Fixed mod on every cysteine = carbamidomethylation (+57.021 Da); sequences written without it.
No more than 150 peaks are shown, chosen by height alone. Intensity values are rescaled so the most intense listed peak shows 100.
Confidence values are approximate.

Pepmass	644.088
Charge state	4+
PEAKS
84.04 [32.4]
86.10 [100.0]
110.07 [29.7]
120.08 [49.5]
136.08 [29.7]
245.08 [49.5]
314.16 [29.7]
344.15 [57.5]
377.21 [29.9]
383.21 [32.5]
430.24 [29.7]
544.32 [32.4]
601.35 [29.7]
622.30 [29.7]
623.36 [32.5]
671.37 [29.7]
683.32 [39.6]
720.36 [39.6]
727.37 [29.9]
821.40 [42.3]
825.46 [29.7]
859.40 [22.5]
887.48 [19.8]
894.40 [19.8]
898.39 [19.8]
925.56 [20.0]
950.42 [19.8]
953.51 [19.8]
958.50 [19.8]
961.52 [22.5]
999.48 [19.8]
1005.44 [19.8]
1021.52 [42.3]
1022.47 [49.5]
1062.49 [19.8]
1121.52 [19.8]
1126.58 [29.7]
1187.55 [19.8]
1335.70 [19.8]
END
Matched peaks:
377.21,y3 +MVK
720.36,y6 +VED
821.40,y7 +T
671.37,b6
958.50,b9 +ADT
1126.58,b11 +PA
84.04,immonium E-H2O
Best hit: KAETIQADTPALSLIAETVEDMVK
Match confidence: 90%
PTMs: none | Monoisotopic mass: 2572.3306 Da | Bond coverage: 6 of 23 | From protein: Mediator of RNA polymerase II transcription subunit 1 (MED1, Q15648) | Precursor neutral mass: 2572.323 Da | Residues the ladder does not order: K1-Q6, A7-T9, P10-A11, L12-E17, V19-D21, M22-K24

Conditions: The material is from Homo sapiens. The sample: material: induced pluripotent stem cells; strain: 32R1-P32. Digestion was done with trypsin. MS used: TripleTOF 5600.